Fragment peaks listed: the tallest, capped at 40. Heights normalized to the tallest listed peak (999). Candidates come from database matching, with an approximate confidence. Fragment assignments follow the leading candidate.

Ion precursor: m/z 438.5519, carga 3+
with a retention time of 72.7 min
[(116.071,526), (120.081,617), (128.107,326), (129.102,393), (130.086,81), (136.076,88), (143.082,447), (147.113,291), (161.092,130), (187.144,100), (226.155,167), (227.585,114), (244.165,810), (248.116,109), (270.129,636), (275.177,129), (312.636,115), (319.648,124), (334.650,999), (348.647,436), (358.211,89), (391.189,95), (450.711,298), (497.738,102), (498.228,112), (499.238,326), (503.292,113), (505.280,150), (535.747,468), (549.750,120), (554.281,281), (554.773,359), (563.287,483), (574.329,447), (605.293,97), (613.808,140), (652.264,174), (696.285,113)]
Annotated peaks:
- 244.165: y2
- 120.081: imm F
- 563.287: y9^2+
- 129.102: y1-18
- 554.773: y9-17^2+
- 147.113: y1
- 554.281: y9-18^2+
- 226.155: y2-18
- 505.280: y4
- 613.808: y10^2+
- 161.092: a2
- 696.285: b6
- 498.228: y8-17^2+
- 497.738: y8-18^2+
- 605.293: y10-17^2+
- 358.211: y3
- 130.086: y1-17
Top candidate: STLNIEIFNPK + a calcium ion in place of two protons (+37.947 Da) (site open)
Confidence in the match: strong, 90%
From protein: Uncharacterized protein (DPMN_108715, A0A9D4K9F4) | Measured neutral mass: 1312.634 Da

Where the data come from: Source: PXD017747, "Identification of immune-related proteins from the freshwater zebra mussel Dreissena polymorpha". Species: Dreissena polymorpha. The protease used was trypsin. The peptides were measured on Q Exactive HF.